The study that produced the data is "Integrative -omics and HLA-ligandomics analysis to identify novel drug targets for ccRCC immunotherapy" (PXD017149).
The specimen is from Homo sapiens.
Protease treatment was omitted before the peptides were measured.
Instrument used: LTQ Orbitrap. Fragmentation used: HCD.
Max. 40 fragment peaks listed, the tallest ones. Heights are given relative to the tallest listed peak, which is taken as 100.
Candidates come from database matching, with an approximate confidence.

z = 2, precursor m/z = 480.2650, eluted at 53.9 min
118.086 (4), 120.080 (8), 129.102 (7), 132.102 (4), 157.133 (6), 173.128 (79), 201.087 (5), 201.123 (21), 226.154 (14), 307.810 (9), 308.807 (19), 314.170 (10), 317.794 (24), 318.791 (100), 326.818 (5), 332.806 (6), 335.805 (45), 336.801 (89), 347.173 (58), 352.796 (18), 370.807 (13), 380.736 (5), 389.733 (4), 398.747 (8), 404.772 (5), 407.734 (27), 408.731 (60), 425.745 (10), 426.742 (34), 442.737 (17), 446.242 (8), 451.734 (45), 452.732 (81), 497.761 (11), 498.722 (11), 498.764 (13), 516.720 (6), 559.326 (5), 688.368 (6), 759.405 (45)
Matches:
1. SIAELVPKC	confident, 99%
Molecular formula: C42H74N10O13S; Mass error: -0.3 ppm; Explained intensity: 25%; Protein's organism: Homo sapiens; Neutral mass: 958.515 Da; Stretches of unproven order: S1-I2, P7-C9
Marked peaks: a2 (173.128); b2 (201.123); int. IAE (314.170); y3 (347.173); y4 (446.242); y5 (559.326); y6 (688.368); y7 (759.405)